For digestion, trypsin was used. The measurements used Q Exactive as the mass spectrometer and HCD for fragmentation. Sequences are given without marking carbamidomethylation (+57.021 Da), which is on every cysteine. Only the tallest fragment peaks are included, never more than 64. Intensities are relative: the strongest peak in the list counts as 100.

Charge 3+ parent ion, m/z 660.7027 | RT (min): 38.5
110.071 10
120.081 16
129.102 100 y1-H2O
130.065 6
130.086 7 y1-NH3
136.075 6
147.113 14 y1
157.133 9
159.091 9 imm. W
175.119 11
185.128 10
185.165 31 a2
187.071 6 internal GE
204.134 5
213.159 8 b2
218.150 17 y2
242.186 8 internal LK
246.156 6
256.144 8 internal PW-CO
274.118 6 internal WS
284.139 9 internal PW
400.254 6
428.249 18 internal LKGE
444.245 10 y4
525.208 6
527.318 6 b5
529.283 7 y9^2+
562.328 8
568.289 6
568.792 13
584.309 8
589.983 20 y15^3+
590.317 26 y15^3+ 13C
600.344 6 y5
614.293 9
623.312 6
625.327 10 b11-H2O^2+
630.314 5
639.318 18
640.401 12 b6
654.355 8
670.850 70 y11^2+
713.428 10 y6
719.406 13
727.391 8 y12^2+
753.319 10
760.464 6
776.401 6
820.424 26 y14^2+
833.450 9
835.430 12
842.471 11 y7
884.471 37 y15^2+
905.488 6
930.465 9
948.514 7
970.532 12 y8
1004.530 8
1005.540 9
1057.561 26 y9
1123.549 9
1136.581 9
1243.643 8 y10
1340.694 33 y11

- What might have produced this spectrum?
  VLKGEIPWSQELRPEAK
Certainty: 0.99
Next best: none in contention